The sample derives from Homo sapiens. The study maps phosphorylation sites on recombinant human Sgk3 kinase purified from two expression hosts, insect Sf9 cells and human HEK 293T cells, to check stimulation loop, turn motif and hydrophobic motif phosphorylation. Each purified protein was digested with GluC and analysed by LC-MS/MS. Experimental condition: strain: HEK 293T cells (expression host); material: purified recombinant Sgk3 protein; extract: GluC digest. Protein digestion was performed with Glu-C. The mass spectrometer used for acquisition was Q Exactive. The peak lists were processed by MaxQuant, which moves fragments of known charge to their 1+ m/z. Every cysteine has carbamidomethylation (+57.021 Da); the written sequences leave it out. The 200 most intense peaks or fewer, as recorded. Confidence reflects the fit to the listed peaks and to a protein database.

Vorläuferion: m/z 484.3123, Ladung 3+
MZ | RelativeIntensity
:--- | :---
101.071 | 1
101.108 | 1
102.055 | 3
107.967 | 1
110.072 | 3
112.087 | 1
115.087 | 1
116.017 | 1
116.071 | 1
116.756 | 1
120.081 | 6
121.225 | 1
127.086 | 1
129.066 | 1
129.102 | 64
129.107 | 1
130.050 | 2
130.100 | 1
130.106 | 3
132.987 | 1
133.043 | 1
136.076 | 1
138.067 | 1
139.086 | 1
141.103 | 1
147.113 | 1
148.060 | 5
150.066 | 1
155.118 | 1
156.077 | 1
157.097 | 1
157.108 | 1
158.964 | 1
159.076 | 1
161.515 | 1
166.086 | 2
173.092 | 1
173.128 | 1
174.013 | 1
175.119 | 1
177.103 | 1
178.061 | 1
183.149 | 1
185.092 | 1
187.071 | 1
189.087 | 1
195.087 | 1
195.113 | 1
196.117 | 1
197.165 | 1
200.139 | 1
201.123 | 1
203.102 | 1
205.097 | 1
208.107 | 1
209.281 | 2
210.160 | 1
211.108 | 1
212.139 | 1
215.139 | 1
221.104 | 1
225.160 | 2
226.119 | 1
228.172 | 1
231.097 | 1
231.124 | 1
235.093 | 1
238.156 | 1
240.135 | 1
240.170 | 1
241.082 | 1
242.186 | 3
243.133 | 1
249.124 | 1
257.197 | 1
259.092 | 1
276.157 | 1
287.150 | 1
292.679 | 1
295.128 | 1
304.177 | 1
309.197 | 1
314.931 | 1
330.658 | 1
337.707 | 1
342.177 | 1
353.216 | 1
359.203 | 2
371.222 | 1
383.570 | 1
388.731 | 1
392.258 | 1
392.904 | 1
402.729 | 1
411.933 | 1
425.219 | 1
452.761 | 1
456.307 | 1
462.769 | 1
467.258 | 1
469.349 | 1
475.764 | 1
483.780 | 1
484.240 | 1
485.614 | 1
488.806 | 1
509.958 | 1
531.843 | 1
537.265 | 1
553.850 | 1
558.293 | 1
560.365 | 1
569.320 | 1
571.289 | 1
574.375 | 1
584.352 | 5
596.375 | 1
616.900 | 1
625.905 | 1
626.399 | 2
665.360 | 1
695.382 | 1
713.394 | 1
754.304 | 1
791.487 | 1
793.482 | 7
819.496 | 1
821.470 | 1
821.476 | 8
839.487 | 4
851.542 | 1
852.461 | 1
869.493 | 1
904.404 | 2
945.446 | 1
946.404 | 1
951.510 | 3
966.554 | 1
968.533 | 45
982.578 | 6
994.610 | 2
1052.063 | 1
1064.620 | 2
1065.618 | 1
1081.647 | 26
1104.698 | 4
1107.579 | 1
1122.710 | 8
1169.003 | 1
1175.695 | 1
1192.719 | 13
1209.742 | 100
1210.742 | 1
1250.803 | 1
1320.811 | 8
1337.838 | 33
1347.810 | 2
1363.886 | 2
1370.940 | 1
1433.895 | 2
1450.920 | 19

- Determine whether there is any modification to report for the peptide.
  No modification to report.

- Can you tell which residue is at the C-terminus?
  Serine (S)

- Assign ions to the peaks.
  359.203 is y(3); 584.352 is y(5); 292.679 is y(5)++; 713.394 is y(6); 869.493 is y(7); 982.578 is y(8); 1081.647 is y(9); 1209.742 is y(10); 1337.838 is y(11); 242.186 is b(2); 469.349 is b(4); 342.177 is y(3)-NH3; 695.382 is y(6)-H2O; 852.461 is y(7)-NH3; 1064.620 is y(9)-NH3; 1192.719 is y(10)-NH3; 596.375 is y(10)-H2O++; 1320.811 is y(11)-NH3; 225.160 is b(2)-NH3; 1450.920 is precursor; 228.172 is int. KV; 257.197 is int. KK; 101.108 is Imm-K; 102.055 is Imm-E; 112.087 is Imm-R-NH3; 1065.618 is y(9)-NH3 isotope; 1210.742 is y(10) isotope

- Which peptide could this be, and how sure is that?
  LKKVIREPKPRS 0.99

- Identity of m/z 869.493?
  m/z 869.493 is labelled y(7), which refers to the last 7 residues (REPKPRS), charge 1+.

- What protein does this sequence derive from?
  Fatty acid synthase (FASN, P49327), residues 698 to 709.

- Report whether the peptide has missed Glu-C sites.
  No.

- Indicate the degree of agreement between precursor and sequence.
  By calculation the m/z is 484.3121, which means an error of +0.5 ppm.